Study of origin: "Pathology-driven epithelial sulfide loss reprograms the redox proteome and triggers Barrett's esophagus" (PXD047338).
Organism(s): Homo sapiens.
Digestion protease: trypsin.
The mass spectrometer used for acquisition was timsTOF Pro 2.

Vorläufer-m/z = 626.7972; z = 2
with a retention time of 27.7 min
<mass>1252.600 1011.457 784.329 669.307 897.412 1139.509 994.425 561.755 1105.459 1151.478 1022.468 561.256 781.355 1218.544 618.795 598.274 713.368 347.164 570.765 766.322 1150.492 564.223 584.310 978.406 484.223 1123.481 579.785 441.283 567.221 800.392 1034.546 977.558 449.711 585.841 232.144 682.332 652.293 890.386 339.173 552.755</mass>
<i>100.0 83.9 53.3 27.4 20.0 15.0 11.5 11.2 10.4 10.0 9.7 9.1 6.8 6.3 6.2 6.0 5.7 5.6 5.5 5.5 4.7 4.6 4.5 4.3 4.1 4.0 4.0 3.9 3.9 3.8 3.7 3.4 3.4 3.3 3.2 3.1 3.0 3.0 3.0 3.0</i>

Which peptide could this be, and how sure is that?
IQNLDANHDGR
Match confidence: almost certain, 99%
Not ruled out: none

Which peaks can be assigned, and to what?
| m/z | ion |
|---|---|
| 232.144 | y2 |
| 347.164 | y3 |
| 484.223 | y4 |
| 598.274 | y5 |
| 669.307 | y6 |
| 784.329 | y7 |
| 897.412 | y8 |
| 1011.457 | y9 |
| 1139.509 | y10 |
| 584.310 | b5 |
| 766.322 | y7-18 |
| 994.425 | y9-17 |
| 561.256 | y10-18(2+) |
| 561.755 | y10-17(2+) |
| 339.173 | b3-17 |
| 1252.600 | parent |

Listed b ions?
b5.

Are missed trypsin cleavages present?
Missed sites: 0.